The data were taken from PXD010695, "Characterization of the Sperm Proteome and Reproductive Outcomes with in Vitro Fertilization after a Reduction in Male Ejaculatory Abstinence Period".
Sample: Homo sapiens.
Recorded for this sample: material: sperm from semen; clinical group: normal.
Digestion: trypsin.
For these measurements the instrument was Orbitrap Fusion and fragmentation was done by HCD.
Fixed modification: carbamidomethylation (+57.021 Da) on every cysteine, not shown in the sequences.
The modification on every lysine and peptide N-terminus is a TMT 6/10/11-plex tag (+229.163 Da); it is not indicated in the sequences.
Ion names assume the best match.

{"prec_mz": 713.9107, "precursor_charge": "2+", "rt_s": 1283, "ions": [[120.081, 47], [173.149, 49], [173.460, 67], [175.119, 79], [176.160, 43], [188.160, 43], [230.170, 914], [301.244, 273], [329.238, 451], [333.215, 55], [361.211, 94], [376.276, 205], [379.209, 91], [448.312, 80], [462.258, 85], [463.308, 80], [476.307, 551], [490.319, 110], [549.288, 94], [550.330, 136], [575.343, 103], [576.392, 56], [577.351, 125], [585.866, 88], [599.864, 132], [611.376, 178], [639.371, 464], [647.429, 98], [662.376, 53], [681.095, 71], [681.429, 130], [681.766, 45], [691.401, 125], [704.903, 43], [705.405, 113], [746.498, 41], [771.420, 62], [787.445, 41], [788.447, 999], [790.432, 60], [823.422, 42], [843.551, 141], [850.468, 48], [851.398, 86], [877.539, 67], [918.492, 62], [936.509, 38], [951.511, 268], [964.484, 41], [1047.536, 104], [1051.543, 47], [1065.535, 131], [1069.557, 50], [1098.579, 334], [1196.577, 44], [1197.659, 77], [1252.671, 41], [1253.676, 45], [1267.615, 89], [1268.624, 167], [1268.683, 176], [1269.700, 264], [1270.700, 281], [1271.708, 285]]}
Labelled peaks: y1 +K (376.276) | y2 +N (490.319) | y3 +S (577.351) | y4 +N (691.401) | y5 +P (788.447) | y6 +Y (951.511) | y7 +F (1098.579) | b1 +V (329.238) | b2 +F (476.307) | b3 +Y (639.371) | b5 +PN (850.468) | b7 +SN (1051.543) | y5-NH3 (771.420) | a1 (301.244) | a2 (448.312) | a3 (611.376) | precursor-H2O 2+ (704.903) | imm F (120.081) | cleaved tag (230.170)
Rank 1: VFYPNSNK
Match probability: 99%
Chemical formula: C61[13C]8H105N13[15N]2O17
Monoisotopic mass: 1425.8022 Da
Precursor mass error: +3.3 ppm
Bonds covered: 7 of 7
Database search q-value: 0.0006
Protein: Piercer of microtubule wall 1 protein (PIERCE1, Q5BN46)
Location: 76-83
Protein's organism: Homo sapiens